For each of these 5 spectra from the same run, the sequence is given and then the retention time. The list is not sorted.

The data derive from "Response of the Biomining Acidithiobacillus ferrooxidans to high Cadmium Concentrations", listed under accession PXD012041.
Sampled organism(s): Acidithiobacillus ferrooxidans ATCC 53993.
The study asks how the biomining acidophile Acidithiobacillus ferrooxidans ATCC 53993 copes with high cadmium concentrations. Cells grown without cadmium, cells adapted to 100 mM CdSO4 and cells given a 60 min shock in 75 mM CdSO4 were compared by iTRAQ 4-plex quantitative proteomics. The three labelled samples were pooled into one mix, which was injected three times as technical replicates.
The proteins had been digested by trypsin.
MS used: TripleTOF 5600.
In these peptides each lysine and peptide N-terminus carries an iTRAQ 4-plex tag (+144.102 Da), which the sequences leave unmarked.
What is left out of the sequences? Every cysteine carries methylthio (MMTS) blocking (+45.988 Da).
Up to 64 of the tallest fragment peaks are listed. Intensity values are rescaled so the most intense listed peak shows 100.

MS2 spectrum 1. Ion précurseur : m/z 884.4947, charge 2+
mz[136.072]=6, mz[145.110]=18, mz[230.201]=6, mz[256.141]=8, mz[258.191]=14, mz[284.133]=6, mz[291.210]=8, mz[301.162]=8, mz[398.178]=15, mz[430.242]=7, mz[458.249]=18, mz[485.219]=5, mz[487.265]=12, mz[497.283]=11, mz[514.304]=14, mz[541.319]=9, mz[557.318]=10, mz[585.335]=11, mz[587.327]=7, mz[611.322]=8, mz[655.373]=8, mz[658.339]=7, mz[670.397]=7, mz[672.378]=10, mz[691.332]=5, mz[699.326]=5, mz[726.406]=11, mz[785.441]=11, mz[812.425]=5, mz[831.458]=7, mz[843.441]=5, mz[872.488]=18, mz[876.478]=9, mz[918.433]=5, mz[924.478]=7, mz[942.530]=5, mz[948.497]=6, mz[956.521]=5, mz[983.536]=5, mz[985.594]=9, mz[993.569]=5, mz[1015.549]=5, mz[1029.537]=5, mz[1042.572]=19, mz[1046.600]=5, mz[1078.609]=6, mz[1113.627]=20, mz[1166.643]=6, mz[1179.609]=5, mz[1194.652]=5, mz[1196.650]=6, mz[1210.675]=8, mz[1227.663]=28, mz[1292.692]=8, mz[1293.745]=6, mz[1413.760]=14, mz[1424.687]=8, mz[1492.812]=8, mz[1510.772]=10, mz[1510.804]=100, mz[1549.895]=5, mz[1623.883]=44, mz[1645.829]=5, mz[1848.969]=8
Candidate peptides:
* LPWNAGLSISAPIER 0.99
Annotation:
mz[136.072]=6 "?", mz[145.110]=18 "whole tag", mz[230.201]=6 "a1", mz[256.141]=8 "?", mz[258.191]=14 "b1", mz[284.133]=6 "?", mz[291.210]=8 "?", mz[301.162]=8 "?", mz[398.178]=15 "?", mz[430.242]=7 "?", mz[458.249]=18 "?", mz[485.219]=5 "?", mz[487.265]=12 "?", mz[497.283]=11 "?", mz[514.304]=14 "y4", mz[541.319]=9 "b3", mz[557.318]=10 "y11++", mz[585.335]=11 "y5", mz[587.327]=7 "?", mz[611.322]=8 "?", mz[655.373]=8 "b4", mz[658.339]=7 "?", mz[670.397]=7 "?", mz[672.378]=10 "y6", mz[691.332]=5 "?", mz[699.326]=5 "?", mz[726.406]=11 "b5", mz[785.441]=11 "y7", mz[812.425]=5 "?", mz[831.458]=7 "?", mz[843.441]=5 "?", mz[872.488]=18 "y8", mz[876.478]=9 "?", mz[918.433]=5 "?", mz[924.478]=7 "?", mz[942.530]=5 "?", mz[948.497]=6 "?", mz[956.521]=5 "?", mz[983.536]=5 "b8", mz[985.594]=9 "?", mz[993.569]=5 "?", mz[1015.549]=5 "?", mz[1029.537]=5 "?", mz[1042.572]=19 "y10", mz[1046.600]=5 "?", mz[1078.609]=6 "b9-H2O", mz[1113.627]=20 "y11", mz[1166.643]=6 "b10-NH3", mz[1179.609]=5 "?", mz[1194.652]=5 "?", mz[1196.650]=6 "?", mz[1210.675]=8 "?", mz[1227.663]=28 "y12", mz[1292.692]=8 "?", mz[1293.745]=6 "?", mz[1413.760]=14 "y13", mz[1424.687]=8 "?", mz[1492.812]=8 "y14-H2O", mz[1510.772]=10 "?", mz[1510.804]=100 "y14", mz[1549.895]=5 "?", mz[1623.883]=44 "?", mz[1645.829]=5 "?", mz[1848.969]=8 "?"
RT: 132.8 min

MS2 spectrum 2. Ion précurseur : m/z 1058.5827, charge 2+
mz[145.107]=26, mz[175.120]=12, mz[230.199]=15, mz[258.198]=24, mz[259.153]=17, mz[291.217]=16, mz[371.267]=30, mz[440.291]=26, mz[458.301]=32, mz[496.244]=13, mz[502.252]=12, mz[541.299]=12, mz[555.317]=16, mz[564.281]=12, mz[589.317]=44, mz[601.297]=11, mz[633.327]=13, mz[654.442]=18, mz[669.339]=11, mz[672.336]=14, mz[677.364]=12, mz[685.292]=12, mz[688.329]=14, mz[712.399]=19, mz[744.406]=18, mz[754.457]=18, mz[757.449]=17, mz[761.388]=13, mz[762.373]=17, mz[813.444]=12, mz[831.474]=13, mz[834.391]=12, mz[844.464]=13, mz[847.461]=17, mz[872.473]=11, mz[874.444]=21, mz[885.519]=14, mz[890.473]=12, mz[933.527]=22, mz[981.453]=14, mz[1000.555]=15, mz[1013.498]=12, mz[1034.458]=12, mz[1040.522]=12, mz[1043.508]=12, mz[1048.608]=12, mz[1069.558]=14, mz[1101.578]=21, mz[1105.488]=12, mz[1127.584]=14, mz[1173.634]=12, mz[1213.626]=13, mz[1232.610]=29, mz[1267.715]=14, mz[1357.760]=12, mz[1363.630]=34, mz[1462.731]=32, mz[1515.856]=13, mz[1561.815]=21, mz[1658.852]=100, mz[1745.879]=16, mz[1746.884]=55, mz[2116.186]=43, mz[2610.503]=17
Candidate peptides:
* LISPVVMMNLLGDLWDR 0.99
Annotation:
mz[145.107]=26 "?", mz[175.120]=12 "y1", mz[230.199]=15 "a1", mz[258.198]=24 "b1", mz[259.153]=17 "?", mz[291.217]=16 "?", mz[371.267]=30 "?", mz[440.291]=26 "b3-H2O", mz[458.301]=32 "b3", mz[496.244]=13 "?", mz[502.252]=12 "?", mz[541.299]=12 "?", mz[555.317]=16 "?", mz[564.281]=12 "?", mz[589.317]=44 "y4", mz[601.297]=11 "?", mz[633.327]=13 "?", mz[654.442]=18 "b5", mz[669.339]=11 "?", mz[672.336]=14 "?", mz[677.364]=12 "?", mz[685.292]=12 "?", mz[688.329]=14 "?", mz[712.399]=19 "?", mz[744.406]=18 "?", mz[754.457]=18 "?", mz[757.449]=17 "?", mz[761.388]=13 "?", mz[762.373]=17 "?", mz[813.444]=12 "?", mz[831.474]=13 "?", mz[834.391]=12 "?", mz[844.464]=13 "?", mz[847.461]=17 "?", mz[872.473]=11 "?", mz[874.444]=21 "y7", mz[885.519]=14 "?", mz[890.473]=12 "?", mz[933.527]=22 "?", mz[981.453]=14 "?", mz[1000.555]=15 "?", mz[1013.498]=12 "?", mz[1034.458]=12 "?", mz[1040.522]=12 "?", mz[1043.508]=12 "?", mz[1048.608]=12 "?", mz[1069.558]=14 "?", mz[1101.578]=21 "y9", mz[1105.488]=12 "?", mz[1127.584]=14 "?", mz[1173.634]=12 "?", mz[1213.626]=13 "?", mz[1232.610]=29 "y10", mz[1267.715]=14 "?", mz[1357.760]=12 "?", mz[1363.630]=34 "y11", mz[1462.731]=32 "y12", mz[1515.856]=13 "?", mz[1561.815]=21 "y13", mz[1658.852]=100 "y14", mz[1745.879]=16 "y15", mz[1746.884]=55 "?", mz[2116.186]=43 "?", mz[2610.503]=17 "?"
RT: 192.5 min

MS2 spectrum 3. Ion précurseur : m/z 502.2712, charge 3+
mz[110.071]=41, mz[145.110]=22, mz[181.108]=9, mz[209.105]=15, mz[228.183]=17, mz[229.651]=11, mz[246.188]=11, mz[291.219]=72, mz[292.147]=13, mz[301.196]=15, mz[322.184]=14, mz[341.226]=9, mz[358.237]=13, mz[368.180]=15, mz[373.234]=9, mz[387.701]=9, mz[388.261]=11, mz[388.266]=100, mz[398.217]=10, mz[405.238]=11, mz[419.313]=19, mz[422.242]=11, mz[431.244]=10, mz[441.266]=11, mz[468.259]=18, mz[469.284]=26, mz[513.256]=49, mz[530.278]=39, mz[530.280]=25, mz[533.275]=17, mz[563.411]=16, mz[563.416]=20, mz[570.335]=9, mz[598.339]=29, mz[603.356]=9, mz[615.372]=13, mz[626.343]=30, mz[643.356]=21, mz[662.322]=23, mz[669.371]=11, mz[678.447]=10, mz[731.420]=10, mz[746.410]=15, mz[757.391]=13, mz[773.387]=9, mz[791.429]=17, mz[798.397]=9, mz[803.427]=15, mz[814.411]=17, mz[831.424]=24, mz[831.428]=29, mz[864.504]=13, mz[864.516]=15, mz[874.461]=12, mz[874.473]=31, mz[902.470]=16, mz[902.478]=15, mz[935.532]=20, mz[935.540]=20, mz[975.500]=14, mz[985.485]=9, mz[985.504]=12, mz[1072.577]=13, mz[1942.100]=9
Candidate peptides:
* NRDLMGATNPK 0.99
Annotation:
mz[110.071]=41 "?", mz[145.110]=22 "whole tag", mz[181.108]=9 "?", mz[209.105]=15 "?", mz[228.183]=17 "?", mz[229.651]=11 "?", mz[246.188]=11 "?", mz[291.219]=72 "y1", mz[292.147]=13 "?", mz[301.196]=15 "?", mz[322.184]=14 "b4++", mz[341.226]=9 "?", mz[358.237]=13 "?", mz[368.180]=15 "?", mz[373.234]=9 "?", mz[387.701]=9 "b5++", mz[388.261]=11 "?", mz[388.266]=100 "y2", mz[398.217]=10 "?", mz[405.238]=11 "?", mz[419.313]=19 "?", mz[422.242]=11 "?", mz[431.244]=10 "?", mz[441.266]=11 "?", mz[468.259]=18 "?", mz[469.284]=26 "?", mz[513.256]=49 "b3-NH3", mz[530.278]=39 "?", mz[530.280]=25 "b3", mz[533.275]=17 "?", mz[563.411]=16 "?", mz[563.416]=20 "?", mz[570.335]=9 "?", mz[598.339]=29 "?", mz[603.356]=9 "y4", mz[615.372]=13 "a4", mz[626.343]=30 "b4-NH3", mz[643.356]=21 "b4", mz[662.322]=23 "?", mz[669.371]=11 "?", mz[678.447]=10 "?", mz[731.420]=10 "y6", mz[746.410]=15 "?", mz[757.391]=13 "b5-NH3", mz[773.387]=9 "?", mz[791.429]=17 "?", mz[798.397]=9 "?", mz[803.427]=15 "a6", mz[814.411]=17 "b6-NH3", mz[831.424]=24 "?", mz[831.428]=29 "b6", mz[864.504]=13 "?", mz[864.516]=15 "?", mz[874.461]=12 "a7", mz[874.473]=31 "?", mz[902.470]=16 "b7", mz[902.478]=15 "?", mz[935.532]=20 "?", mz[935.540]=20 "?", mz[975.500]=14 "?", mz[985.485]=9 "?", mz[985.504]=12 "b8-H2O", mz[1072.577]=13 "y9-H2O", mz[1942.100]=9 "?"
RT: 37.3 min

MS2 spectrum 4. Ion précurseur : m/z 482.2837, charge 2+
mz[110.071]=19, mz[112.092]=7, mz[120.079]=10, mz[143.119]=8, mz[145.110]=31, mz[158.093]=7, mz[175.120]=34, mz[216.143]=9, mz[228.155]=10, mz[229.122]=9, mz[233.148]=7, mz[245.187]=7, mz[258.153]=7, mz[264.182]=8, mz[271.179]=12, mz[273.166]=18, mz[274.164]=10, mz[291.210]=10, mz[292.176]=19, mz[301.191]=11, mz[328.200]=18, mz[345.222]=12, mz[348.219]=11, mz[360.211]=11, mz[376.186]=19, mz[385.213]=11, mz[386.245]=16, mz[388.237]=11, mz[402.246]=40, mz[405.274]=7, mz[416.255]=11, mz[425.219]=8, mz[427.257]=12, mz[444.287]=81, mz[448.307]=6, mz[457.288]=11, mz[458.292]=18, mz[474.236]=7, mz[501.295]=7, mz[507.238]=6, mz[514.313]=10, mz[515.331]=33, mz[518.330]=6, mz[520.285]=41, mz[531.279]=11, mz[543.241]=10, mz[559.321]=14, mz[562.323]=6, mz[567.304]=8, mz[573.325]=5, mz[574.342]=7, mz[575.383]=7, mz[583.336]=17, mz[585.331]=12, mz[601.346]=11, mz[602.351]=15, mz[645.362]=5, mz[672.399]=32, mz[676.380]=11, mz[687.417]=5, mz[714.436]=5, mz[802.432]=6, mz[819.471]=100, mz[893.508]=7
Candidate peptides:
* FLDVGLR 0.99
Annotation:
mz[110.071]=19 "?", mz[112.092]=7 "?", mz[120.079]=10 "F immonium", mz[143.119]=8 "?", mz[145.110]=31 "whole tag", mz[158.093]=7 "y1-NH3", mz[175.120]=34 "y1", mz[216.143]=9 "?", mz[228.155]=10 "?", mz[229.122]=9 "?", mz[233.148]=7 "?", mz[245.187]=7 "?", mz[258.153]=7 "?", mz[264.182]=8 "a1", mz[271.179]=12 "y2-NH3", mz[273.166]=18 "?", mz[274.164]=10 "?", mz[291.210]=10 "?", mz[292.176]=19 "b1", mz[301.191]=11 "?", mz[328.200]=18 "y3-NH3", mz[345.222]=12 "y3", mz[348.219]=11 "?", mz[360.211]=11 "?", mz[376.186]=19 "?", mz[385.213]=11 "?", mz[386.245]=16 "?", mz[388.237]=11 "?", mz[402.246]=40 "?", mz[405.274]=7 "?", mz[416.255]=11 "?", mz[425.219]=8 "?", mz[427.257]=12 "y4-NH3", mz[444.287]=81 "y4", mz[448.307]=6 "?", mz[457.288]=11 "?", mz[458.292]=18 "?", mz[474.236]=7 "?", mz[501.295]=7 "?", mz[507.238]=6 "?", mz[514.313]=10 "?", mz[515.331]=33 "?", mz[518.330]=6 "?", mz[520.285]=41 "b3", mz[531.279]=11 "?", mz[543.241]=10 "?", mz[559.321]=14 "y5", mz[562.323]=6 "?", mz[567.304]=8 "?", mz[573.325]=5 "?", mz[574.342]=7 "?", mz[575.383]=7 "?", mz[583.336]=17 "?", mz[585.331]=12 "?", mz[601.346]=11 "b4-H2O", mz[602.351]=15 "?", mz[645.362]=5 "?", mz[672.399]=32 "y6", mz[676.380]=11 "b5", mz[687.417]=5 "?", mz[714.436]=5 "?", mz[802.432]=6 "?", mz[819.471]=100 "?", mz[893.508]=7 "?"
RT: 90.2 min

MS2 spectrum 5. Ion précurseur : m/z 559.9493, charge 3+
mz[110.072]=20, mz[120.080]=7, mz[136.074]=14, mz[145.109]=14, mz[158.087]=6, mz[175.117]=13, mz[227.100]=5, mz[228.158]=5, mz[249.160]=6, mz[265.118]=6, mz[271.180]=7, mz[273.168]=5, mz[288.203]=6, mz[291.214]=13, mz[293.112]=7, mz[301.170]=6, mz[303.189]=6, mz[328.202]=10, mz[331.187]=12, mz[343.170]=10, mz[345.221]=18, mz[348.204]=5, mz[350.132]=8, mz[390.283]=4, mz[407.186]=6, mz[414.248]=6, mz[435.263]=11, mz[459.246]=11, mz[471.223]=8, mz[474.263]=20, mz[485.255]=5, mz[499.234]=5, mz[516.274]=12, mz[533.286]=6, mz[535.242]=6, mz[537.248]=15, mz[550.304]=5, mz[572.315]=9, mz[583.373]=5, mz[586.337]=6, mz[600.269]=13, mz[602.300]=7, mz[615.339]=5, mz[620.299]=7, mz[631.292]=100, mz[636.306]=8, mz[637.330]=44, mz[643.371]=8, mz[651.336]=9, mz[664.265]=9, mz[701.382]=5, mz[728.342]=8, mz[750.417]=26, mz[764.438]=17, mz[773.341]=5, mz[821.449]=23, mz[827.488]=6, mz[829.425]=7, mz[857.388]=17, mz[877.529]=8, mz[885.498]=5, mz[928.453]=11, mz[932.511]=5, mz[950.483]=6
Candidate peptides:
* WQGDPEALYEGLR 0.99
Annotation:
mz[110.072]=20 "?", mz[120.080]=7 "?", mz[136.074]=14 "Y immonium", mz[145.109]=14 "whole tag", mz[158.087]=6 "?", mz[175.117]=13 "y1", mz[227.100]=5 "int PE", mz[228.158]=5 "?", mz[249.160]=6 "?", mz[265.118]=6 "int YE-CO", mz[271.180]=7 "y2-NH3", mz[273.168]=5 "?", mz[288.203]=6 "y2", mz[291.214]=13 "?", mz[293.112]=7 "int YE", mz[301.170]=6 "?", mz[303.189]=6 "a1", mz[328.202]=10 "y3-NH3", mz[331.187]=12 "b1", mz[343.170]=10 "?", mz[345.221]=18 "y3", mz[348.204]=5 "?", mz[350.132]=8 "int YEG", mz[390.283]=4 "?", mz[407.186]=6 "?", mz[414.248]=6 "?", mz[435.263]=11 "?", mz[459.246]=11 "b2", mz[471.223]=8 "?", mz[474.263]=20 "y4", mz[485.255]=5 "?", mz[499.234]=5 "b3-NH3", mz[516.274]=12 "b3", mz[533.286]=6 "?", mz[535.242]=6 "?", mz[537.248]=15 "?", mz[550.304]=5 "?", mz[572.315]=9 "?", mz[583.373]=5 "?", mz[586.337]=6 "?", mz[600.269]=13 "?", mz[602.300]=7 "?", mz[615.339]=5 "?", mz[620.299]=7 "y5-NH3", mz[631.292]=100 "b4", mz[636.306]=8 "?", mz[637.330]=44 "y5", mz[643.371]=8 "?", mz[651.336]=9 "?", mz[664.265]=9 "?", mz[701.382]=5 "?", mz[728.342]=8 "b5", mz[750.417]=26 "y6", mz[764.438]=17 "?", mz[773.341]=5 "?", mz[821.449]=23 "y7", mz[827.488]=6 "?", mz[829.425]=7 "?", mz[857.388]=17 "b6", mz[877.529]=8 "?", mz[885.498]=5 "?", mz[928.453]=11 "?", mz[932.511]=5 "?", mz[950.483]=6 "y8"
RT: 106.4 min